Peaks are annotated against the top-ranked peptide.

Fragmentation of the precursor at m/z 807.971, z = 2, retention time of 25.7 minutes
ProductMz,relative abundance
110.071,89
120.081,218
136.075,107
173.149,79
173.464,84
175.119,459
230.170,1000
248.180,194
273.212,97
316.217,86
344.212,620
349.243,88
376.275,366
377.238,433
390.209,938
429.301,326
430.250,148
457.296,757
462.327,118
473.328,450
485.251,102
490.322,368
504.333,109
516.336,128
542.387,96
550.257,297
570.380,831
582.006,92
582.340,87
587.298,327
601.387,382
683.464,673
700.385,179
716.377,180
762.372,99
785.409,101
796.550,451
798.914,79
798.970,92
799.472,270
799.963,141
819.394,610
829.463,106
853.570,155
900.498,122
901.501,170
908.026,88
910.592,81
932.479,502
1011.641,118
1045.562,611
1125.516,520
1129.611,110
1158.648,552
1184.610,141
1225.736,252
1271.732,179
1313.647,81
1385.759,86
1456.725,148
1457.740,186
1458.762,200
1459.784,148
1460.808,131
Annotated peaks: 175.12: y1, 390.21: y3, 762.37: y7, 819.39: y8, 932.48: y9, 1045.56: y10, 1158.65: y11, 1271.73: y12, 344.21: b1, 457.30: b2, 570.38: b3, 683.46: b4, 796.55: b5, 853.57: b6, 910.59: b7, 1011.64: b8, 1225.74: b10, 316.22: a1, 429.30: a2, 542.39: a3, 798.97: precursor-18^2, 230.17: tag ion
Top candidate: (tmt)-NIILLGGTVDSQR
How sure: confident, 99%
Alternatives: n/a
PTMs: a TMT 6/10/11-plex tag on the N-terminus
Chemical formula: C67[13C]4H124N19[15N]O22
Cleavages seen: 10 of 12
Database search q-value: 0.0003
From protein: Putative motor protein (CTHT_0010980, G0S0R6)
Residues: 49-61
Protein's organism: Chaetomium thermophilum
Residues the ladder does not order: V9-D10, S11-Q12
Likely also present: (tmt)-AEATNLAVEFYR, charge 2, m/z 806.93; its peaks: 430.25: b2, 485.25: y3, 716.38: b5, 829.46: b6, 900.50: b7

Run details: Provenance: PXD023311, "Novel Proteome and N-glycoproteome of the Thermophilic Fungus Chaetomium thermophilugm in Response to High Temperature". Organism(s): Thermochaetoides thermophila. Experimental condition: strain: CGMCC 3.17990; material: mycelium; medium: CCM medium; time: 3 days growth; temperature: 30, 50 and 55 °C mixed in one TMT set; fraction: 1. Proteins were subjected to digestion with trypsin. MS instrument: Q Exactive Plus | fragmentation: HCD.